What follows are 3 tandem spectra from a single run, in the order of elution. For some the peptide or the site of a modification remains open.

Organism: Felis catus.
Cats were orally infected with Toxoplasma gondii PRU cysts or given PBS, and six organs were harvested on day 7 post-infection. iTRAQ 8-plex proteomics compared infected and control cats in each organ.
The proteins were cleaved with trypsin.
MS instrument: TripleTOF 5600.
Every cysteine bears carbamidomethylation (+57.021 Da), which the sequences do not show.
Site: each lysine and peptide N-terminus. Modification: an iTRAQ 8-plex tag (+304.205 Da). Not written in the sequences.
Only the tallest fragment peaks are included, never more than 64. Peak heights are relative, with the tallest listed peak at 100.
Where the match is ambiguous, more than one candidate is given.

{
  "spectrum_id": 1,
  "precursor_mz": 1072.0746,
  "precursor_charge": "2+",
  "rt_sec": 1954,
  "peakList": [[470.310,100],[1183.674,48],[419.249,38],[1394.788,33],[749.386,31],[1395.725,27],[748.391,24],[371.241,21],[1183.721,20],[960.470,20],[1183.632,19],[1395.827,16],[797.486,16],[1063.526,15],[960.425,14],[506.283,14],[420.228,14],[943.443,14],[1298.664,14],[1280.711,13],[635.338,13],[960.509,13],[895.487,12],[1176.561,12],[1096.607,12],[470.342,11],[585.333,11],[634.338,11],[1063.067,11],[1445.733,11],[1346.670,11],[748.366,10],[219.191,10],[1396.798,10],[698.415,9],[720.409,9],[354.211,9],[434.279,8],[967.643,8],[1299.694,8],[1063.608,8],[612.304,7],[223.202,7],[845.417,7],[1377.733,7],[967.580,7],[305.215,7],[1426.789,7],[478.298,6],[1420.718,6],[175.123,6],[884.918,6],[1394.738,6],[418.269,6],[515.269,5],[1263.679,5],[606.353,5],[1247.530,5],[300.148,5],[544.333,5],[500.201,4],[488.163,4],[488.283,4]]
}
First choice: NSQNPNSEAVVLDVPVR via the M+1 peak (very likely)
Elemental formula: C84[13C]7H152N27[15N]O31
Backbone bonds with an ion: 11 of 16
Marked peaks: 354.211 y3-NH3, 371.241 y3, 419.249 b1, 470.310 y4, 478.298 a2, 488.283 b2-H2O, 506.283 b2, 585.333 y5, 606.353 a3, 634.338 b3, 635.338 b3 isotope, 698.415 y6, 748.391 b4, 797.486 y7, 967.580 y9, 1063.067 precursor-NH3^2, 1183.674 y11, 1377.733 y13-NH3, 1394.788 y13

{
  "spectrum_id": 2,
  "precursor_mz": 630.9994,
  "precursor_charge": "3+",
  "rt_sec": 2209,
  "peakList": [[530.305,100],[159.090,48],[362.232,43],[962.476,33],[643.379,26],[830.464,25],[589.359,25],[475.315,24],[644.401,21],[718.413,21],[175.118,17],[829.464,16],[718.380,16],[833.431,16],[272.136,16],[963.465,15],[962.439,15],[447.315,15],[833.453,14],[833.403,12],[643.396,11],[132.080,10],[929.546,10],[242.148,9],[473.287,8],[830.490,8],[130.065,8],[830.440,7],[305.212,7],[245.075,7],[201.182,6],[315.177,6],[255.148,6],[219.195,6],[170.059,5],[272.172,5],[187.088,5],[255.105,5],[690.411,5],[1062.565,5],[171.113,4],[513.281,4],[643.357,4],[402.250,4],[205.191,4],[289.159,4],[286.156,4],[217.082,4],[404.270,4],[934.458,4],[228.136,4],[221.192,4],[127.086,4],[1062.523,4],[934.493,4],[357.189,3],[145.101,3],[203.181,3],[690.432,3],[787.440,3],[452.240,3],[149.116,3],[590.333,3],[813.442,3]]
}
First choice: GVQEAGGQAGAATSGLGR (toss-up)
Marked peaks: 175.118 y1, 305.212 cleaved tag, 362.232 b1, 402.250 y4, 589.359 b3, 590.333 y6, 643.357 y7-H2O, 690.411 a4, 718.413 b4

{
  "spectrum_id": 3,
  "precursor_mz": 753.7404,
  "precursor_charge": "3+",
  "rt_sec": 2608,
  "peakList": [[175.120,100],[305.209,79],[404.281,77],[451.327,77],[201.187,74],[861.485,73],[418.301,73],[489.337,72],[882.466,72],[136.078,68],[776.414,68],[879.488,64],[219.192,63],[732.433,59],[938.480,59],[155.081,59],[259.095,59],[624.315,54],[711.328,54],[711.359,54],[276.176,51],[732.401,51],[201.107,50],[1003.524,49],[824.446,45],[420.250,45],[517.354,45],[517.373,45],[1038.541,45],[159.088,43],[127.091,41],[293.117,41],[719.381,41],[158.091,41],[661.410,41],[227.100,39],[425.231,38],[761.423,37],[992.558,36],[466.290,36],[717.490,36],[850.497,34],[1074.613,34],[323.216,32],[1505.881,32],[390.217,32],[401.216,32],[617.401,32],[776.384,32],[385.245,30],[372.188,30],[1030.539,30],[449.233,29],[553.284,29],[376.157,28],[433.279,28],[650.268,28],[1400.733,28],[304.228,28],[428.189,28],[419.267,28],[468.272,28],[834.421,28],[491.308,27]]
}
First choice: LAATPTPGASQVYEALLPR (long shot); else DEVAHTVTESRVLQNTR (long shot)
The evidence is split between these peptides.
Marked peaks for the first candidate: 136.078 Imm-Y, 158.091 y1-NH3, 175.120 y1, 418.301 b1, 489.337 b2, 661.410 b4, 861.485 y7, 1400.733 y13